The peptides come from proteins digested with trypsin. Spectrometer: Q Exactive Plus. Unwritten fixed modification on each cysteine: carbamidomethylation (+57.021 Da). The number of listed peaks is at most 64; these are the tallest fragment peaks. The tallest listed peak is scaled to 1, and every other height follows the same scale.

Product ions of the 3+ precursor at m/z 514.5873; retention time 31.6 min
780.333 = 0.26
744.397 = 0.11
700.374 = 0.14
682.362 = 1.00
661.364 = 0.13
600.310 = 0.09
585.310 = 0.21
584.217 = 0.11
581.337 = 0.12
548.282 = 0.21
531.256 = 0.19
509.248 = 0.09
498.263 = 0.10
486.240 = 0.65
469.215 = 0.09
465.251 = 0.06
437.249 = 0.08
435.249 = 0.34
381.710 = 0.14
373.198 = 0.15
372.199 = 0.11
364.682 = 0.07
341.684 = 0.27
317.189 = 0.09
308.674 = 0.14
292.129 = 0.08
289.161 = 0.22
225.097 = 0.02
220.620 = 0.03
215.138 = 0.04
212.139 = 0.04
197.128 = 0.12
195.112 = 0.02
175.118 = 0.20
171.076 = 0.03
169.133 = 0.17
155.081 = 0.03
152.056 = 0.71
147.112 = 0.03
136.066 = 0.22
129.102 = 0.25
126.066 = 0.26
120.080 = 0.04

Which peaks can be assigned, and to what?
175.118 y1 +R, 584.217 y4 +NQS[Phospho], 780.333 y6 +PV, 548.282 b4, 661.364 b5 +I, 381.710 b6(2+) +T, 372.199 y3-H3PO4, 486.240 y4-H3PO4, 585.310 y5-H3PO4, 682.362 y6-H3PO4, 341.684 y6-H3PO4(2+), 531.256 b4-NH3, 744.397 b6-H2O, 373.198 b6-NH3(2+), 169.133 int. PV-CO, 197.128 int. PV, 215.138 int. IT, 292.129 int. YQ

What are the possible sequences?
KYQQITPVNQS[Phospho]R
Certainty: 0.99

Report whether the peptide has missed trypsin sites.
Yes, 1: after K1.

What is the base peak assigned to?
That's y6-H3PO4 at m/z 682.362, in other words the last 6 residues (PVNQSR), charge 1+ after loss of phosphoric acid.

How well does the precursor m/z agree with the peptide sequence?
Calculation gives m/z 514.5872, hence an error of +0.1 ppm.